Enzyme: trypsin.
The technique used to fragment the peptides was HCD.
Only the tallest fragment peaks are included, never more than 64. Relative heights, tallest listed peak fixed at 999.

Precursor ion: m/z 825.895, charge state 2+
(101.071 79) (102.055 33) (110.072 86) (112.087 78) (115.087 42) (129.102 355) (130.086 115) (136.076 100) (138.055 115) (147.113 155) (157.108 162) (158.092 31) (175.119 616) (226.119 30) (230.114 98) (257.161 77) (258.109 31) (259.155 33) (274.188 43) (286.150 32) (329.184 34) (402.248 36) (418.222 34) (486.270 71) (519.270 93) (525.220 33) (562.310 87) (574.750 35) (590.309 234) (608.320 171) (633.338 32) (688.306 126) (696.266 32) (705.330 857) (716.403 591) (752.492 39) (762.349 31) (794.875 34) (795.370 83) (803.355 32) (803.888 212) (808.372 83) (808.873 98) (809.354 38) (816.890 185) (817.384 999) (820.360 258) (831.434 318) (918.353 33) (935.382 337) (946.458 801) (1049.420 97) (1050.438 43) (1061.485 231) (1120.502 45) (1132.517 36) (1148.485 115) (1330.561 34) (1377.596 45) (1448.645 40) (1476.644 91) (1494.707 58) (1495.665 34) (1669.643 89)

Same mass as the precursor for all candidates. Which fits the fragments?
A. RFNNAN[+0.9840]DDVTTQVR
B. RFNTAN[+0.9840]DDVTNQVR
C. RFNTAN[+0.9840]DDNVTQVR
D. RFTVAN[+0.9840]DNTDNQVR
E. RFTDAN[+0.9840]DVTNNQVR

Answer: C
In terms of matched b and y ions, the counts are 9 for A, 17 for B, 21 for C, 6 for D and 6 for E.

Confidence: near certain
Fragment assignments: [(101.071, "imm(Q)"), (112.087, "imm(R-17)"), (157.108, "y1-18"), (158.092, "y1-17"), (175.119, "y1"), (230.114, "internal TQ"), (257.161, "y2-17"), (274.188, "y2"), (329.184, "internal VTQ"), (402.248, "y3"), (418.222, "b3"), (486.270, "y4-17"), (519.270, "b4"), (525.220, "b9(2+)"), (562.310, "a5"), (574.750, "b10(2+)"), (590.309, "b5"), (688.306, "b6-17"), (705.330, "b6"), (716.403, "y6"), (816.890, "precursor-18(2+)"), (817.384, "precursor-17(2+)"), (820.360, "b7"), (831.434, "y7"), (918.353, "b8-17"), (935.382, "b8"), (946.458, "y8"), (1049.420, "b9"), (1061.485, "y9"), (1120.502, "a10"), (1132.517, "y10"), (1148.485, "b10"), (1330.561, "y12-17"), (1377.596, "b12"), (1476.644, "b13"), (1494.707, "y13")]